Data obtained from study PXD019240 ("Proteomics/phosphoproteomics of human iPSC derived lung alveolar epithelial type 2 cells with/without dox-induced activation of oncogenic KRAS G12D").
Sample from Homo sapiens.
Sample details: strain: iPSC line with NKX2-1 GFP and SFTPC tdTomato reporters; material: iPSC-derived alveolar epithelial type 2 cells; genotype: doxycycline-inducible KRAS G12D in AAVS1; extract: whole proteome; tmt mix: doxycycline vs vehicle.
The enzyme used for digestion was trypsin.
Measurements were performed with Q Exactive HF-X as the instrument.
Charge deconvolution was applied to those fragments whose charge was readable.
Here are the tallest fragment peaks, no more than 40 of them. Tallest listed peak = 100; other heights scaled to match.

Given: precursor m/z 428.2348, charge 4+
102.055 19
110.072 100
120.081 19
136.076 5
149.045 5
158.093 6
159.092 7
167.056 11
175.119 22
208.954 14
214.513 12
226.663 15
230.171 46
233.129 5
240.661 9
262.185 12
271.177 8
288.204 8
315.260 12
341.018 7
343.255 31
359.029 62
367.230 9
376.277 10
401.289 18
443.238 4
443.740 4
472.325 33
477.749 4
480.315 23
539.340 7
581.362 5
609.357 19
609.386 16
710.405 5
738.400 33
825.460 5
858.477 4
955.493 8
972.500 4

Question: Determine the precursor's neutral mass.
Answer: Mass (neutral) 1708.910 Da, computed as (m/z − 1.00728) × 4.

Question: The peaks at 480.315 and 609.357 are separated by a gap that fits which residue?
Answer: A gap of 129.042 fits glutamate (E), residue mass 129.043.

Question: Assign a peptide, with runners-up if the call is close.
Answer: {"[+229.1629]-IHEEFSEHALLR": "very strong, 99%"}

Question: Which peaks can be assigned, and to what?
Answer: 110.072 imm H, 230.171 tag ion, 738.400 b4, 472.325 y4, 343.255 b1, 480.315 b2, 175.119 y1, 102.055 imm E, 609.357 b3, 120.081 imm F, 401.289 y3, 609.386 y5, 315.260 a1, 240.661 b2^2, 271.177 y2-NH3, 288.204 y2, 158.093 y1-NH3, 710.405 a4, 581.362 a3, 825.460 y7, 972.500 b6, 477.749 b6-H2O^2, 443.238 b5^2

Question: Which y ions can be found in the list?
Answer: y1, y2, y3, y4, y5 and y7.